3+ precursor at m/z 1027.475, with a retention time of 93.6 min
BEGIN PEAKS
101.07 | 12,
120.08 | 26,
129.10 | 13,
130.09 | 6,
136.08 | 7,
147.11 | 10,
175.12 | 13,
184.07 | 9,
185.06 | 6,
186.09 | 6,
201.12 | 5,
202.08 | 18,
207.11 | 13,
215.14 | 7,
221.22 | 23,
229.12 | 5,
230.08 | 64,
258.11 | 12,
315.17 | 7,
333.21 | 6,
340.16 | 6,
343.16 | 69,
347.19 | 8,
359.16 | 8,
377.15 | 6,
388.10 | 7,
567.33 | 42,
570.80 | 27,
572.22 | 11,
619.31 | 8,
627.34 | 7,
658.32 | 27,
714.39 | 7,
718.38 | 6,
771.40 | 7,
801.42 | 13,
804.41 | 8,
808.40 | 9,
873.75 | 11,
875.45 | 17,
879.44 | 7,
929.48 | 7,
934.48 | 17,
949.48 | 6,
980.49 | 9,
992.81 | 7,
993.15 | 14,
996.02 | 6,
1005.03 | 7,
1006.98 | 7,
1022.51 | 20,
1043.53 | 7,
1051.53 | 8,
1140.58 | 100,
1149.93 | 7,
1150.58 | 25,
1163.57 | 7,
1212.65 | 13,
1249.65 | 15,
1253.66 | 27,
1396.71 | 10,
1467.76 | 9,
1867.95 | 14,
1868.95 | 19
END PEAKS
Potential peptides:
1. NDLMDGDTLDFNFDNVLPNQSFPHSVK as its M+1 isotope (favoured)
2. NDLMDGDTLDFNFDN[Deamidated]VLPNQSFPHSVK (outside chance)
Protein's organism: Homo sapiens
Measured neutral mass: 3079.403 Da (M+1 peak)
Labelled peaks (top candidate):
immonium Q	101.07
immonium F	120.08
y1-H2O	129.10
y1-NH3	130.09
y1	147.11
DL-CO internal	201.12
a2	202.08
TL internal	215.14
DL internal	229.12
b2	230.08
a3	315.17
y3	333.21
PNQ internal	340.16
b3	343.16
DFN internal	377.15
y5	567.33
y10 2+	570.80
y11 2+	627.34
y6	714.39
y7	801.42
y8	929.48
y9	1043.53
y10	1140.58
y11	1253.66

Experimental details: Sample from Homo sapiens. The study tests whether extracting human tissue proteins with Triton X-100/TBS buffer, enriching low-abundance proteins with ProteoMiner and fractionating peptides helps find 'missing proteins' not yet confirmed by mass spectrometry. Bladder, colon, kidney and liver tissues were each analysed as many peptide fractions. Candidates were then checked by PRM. Recorded for this sample: material: kidney tissue; method: LC-MS/MS, Q Exactive HF. Proteins were cut into peptides with trypsin. Fragmentation = HCD.